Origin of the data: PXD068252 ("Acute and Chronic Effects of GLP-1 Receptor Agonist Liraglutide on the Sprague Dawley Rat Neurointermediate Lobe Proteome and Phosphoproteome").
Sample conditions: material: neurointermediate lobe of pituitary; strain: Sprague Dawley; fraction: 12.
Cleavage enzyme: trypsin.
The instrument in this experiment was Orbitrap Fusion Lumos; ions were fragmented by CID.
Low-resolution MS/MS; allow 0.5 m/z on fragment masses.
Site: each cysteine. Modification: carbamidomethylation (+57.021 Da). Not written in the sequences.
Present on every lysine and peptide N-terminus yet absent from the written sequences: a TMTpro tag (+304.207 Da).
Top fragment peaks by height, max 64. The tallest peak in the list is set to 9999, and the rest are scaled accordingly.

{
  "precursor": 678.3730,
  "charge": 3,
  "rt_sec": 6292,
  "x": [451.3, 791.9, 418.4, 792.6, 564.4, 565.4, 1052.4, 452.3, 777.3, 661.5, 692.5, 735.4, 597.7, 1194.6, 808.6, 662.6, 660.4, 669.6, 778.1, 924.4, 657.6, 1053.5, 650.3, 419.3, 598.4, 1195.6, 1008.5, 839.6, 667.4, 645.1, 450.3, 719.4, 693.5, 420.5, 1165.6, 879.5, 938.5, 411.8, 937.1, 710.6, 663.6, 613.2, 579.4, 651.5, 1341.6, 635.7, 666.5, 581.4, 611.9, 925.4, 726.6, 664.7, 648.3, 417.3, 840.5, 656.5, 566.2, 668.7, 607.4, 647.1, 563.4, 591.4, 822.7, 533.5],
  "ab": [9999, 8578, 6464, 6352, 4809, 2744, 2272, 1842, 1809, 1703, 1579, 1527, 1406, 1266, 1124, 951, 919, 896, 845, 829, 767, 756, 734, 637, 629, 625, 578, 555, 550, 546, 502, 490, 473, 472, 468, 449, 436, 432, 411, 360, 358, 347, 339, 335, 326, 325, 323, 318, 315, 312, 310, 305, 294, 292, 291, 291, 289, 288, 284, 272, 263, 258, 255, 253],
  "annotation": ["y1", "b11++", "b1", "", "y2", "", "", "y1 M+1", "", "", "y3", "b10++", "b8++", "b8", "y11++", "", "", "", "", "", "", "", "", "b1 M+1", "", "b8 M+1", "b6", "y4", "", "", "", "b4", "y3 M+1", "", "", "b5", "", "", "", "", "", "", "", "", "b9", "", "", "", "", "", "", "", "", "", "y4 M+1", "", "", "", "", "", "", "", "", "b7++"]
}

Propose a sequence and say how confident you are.
IPGFCEGEFQIK (secure, 99%)